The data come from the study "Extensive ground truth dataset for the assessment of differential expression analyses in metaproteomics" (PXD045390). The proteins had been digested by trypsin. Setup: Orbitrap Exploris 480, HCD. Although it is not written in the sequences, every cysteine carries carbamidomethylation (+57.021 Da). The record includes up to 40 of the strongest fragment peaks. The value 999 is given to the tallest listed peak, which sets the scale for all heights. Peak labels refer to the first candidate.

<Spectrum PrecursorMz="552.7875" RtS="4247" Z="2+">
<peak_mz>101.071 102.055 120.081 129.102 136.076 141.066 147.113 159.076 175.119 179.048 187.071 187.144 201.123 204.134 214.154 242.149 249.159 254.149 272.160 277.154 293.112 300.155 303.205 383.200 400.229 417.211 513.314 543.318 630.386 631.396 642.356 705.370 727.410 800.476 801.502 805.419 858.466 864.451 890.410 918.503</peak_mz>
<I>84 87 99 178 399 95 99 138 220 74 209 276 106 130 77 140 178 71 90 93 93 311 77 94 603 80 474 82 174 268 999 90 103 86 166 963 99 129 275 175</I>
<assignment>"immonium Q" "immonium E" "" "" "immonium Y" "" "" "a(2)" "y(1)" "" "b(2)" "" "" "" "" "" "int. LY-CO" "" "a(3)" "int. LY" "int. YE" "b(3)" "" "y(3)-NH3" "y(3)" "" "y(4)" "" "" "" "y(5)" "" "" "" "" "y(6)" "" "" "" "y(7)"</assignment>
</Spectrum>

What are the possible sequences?
* ADLYELPQR (secure)